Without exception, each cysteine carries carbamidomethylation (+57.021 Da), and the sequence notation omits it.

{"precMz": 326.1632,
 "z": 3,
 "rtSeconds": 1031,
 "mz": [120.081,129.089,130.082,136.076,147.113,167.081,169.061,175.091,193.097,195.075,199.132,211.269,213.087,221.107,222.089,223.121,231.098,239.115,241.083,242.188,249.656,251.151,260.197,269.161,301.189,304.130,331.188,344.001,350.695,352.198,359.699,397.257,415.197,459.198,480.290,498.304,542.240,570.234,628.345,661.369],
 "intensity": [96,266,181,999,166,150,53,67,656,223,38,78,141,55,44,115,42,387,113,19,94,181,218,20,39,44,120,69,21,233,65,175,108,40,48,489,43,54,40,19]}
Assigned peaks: {"147.11": "y1", "260.20": "y2", "397.26": "y3", "199.13": "y3^2+", "498.30": "y4", "249.66": "y4^2+", "661.37": "y5", "331.19": "y5^2+", "359.70": "y6^2+", "242.19": "y2-H2O", "480.29": "y4-H2O", "350.70": "y6-H2O^2+", "241.08": "b2-H2O", "231.10": "a2", "239.12": "internal TH", "251.15": "internal HL", "352.20": "internal THL", "459.20": "internal GYTH", "136.08": "imm. Y"}
Candidate: EEGYTHLK (confident)
Modified residues: none
Chemical formula: C43H65N11O15
Monoisotopic mass: 975.4662 Da
Intensity explained: 58%
Bond coverage: 6 of 7
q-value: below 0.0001
Source protein: 2-dehydro-3-deoxy-phosphogluconate aldolase (BruAb2_0084, Q579Z9)
Location: 126-133
Measured neutral mass: 975.468 Da
Order not shown by the fragments: none

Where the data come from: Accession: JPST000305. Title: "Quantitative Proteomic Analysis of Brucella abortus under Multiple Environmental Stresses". Taxon: Brucella abortus. Recorded for this sample: strain: 104-M; material: cells. Digestion: trypsin. The instrument was Q Exactive.